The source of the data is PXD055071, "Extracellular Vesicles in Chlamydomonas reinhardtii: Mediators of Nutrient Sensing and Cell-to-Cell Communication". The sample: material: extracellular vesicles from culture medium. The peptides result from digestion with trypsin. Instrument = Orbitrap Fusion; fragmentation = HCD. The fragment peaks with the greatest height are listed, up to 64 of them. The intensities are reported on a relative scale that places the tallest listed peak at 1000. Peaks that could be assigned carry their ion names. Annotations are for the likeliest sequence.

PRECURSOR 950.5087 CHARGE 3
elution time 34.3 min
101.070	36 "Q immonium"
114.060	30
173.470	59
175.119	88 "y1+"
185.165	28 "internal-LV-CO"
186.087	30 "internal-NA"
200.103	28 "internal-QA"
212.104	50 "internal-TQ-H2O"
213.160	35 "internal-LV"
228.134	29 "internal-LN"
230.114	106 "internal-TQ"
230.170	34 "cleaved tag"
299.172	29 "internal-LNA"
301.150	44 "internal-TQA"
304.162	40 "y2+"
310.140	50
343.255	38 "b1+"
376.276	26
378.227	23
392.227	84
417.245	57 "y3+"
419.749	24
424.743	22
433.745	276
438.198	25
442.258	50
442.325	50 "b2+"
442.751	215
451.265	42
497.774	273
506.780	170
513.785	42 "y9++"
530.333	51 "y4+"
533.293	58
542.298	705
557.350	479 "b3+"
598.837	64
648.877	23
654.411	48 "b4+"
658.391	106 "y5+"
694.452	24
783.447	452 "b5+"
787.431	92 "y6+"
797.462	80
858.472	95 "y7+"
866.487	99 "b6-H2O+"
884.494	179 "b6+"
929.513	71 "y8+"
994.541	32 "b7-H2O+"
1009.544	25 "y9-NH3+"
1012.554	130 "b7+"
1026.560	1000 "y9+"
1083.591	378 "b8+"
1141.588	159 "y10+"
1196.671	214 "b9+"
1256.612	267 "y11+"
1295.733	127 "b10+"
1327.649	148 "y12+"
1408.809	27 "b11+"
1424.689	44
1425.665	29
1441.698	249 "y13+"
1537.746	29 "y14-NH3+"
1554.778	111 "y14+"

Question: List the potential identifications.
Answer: [+229.1629]-LVDPETQALVLNADDPAAEQLLER (confident, 99%)

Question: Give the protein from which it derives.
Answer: Mur ligase central domain-containing protein (CHLRE_12g519900v5, A0A2K3D404), residues 457 to 480.